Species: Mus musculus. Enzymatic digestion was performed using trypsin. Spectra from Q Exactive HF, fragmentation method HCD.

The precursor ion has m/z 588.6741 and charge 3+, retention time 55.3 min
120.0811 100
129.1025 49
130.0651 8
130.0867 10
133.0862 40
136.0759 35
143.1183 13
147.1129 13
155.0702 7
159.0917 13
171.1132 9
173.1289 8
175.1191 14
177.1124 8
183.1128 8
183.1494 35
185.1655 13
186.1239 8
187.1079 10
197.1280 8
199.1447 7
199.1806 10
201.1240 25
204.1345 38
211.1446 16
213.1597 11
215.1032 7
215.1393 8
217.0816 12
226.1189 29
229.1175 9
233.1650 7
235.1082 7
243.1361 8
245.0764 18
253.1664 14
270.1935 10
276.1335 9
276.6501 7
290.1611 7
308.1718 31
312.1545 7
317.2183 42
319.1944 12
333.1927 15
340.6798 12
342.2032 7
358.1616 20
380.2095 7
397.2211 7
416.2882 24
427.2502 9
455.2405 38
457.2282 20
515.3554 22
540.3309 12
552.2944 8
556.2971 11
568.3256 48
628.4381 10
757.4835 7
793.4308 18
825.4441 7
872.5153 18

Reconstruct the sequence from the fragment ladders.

The precursor at m/z 588.6741 with charge 3+ has a neutral mass of 1763.000 Da.

The y series is read from the C-terminus and starts from water plus a proton (19.018):
y1 147.1129: +128.0951 = K
y2 204.1345: +57.0216 = G
y3 317.2183: +113.0838 = L/I
y4 416.2882: +99.0699 = V
y5 515.3554: +99.0672 = V
y6 628.4381: +113.0827 = L/I
y7 757.4835: +129.0454 = E
y8 872.5153: +115.0318 = D
From the last y ion up to MH+: 891.49 = residues not identified by this step

The b series is read from the N-terminus and starts from a proton (1.007):
b2 171.1132: +170.1059 = perhaps A + V, or G + L/I (order unknown)
b3 308.1718: +137.0586 = H
b4 455.2405: +147.0687 = F
b5 568.3256: +113.0851 = L/I
b7 793.4308: +225.1052 = perhaps P + Q (order unknown)

From b 793.4308, y 872.5153 and the neutral mass: 99.07 = V

Partial sequence: [gap 170.1059]HFL[gap 225.1052]VDELVVLGK. Any L could be I.

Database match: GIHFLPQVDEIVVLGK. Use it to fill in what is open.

GI accounts for the 170.1059 gap (calc. 170.106).
PQ accounts for the 225.1052 gap (calc. 225.111).
Whole peptide: calculated 1762.998 Da, measured 1763.000.

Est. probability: 99%
Fragment ions: immonium F = 120.08, y1-H2O = 129.10, y1-NH3 = 130.09, a2 = 143.12, y1 = 147.11, b2 = 171.11, internal-LP-CO = 183.15, internal-IV-CO = 185.17, y2-H2O = 186.12, y2-NH3 = 187.11, internal-VV = 199.14, y2 = 204.13, internal-LP = 211.14, internal-IV = 213.16, internal-VD = 215.10, internal-EI-CO = 215.14, internal-DE-CO = 217.08, internal-PQ = 226.12, internal-EI = 243.14, internal-DE = 245.08, b3-H2O = 290.16, b3 = 308.17, y3 = 317.22, b6^2 = 333.19, internal-EIV = 342.20, internal-DEI = 358.16, b7^2 = 397.22, y4 = 416.29, b4 = 455.24, internal-VDEI = 457.23, y5 = 515.36, a5 = 540.33, b5 = 568.33, y6 = 628.44, y7 = 757.48, b7 = 793.43, y8 = 872.52